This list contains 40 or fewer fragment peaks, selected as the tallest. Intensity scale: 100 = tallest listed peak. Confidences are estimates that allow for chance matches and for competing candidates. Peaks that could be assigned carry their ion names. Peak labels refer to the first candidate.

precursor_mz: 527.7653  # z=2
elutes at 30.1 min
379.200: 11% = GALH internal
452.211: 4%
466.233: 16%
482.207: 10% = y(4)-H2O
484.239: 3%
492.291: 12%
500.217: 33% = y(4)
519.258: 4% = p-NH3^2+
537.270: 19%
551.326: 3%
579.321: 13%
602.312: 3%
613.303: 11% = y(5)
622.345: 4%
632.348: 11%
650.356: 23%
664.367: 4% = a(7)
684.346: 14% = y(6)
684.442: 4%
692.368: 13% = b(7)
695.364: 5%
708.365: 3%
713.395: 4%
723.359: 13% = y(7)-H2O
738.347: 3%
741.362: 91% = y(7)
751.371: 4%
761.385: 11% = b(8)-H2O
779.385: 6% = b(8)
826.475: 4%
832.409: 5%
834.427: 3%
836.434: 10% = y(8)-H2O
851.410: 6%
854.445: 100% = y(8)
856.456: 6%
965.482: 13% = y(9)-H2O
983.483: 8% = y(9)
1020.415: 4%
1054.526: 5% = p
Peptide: AELGALHSAW - confident, 99%
Precursor error: -7.9 ppm
Intensity explained: 69%
Cleavages seen: 8 of 9
Measured neutral mass: 1053.516 Da
Residues whose order the peaks leave open: A9-W10

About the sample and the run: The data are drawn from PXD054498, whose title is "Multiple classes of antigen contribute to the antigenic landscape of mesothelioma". The sample originates from Homo sapiens. Recorded for this sample: material: pleural effusion cells; clinical group: epithelioid malignant pleural mesothelioma; extract: HLA class I peptides (W6/32 immunoprecipitation). Protease digestion: not performed. Recorded on Bruker Daltonics timsTOF series.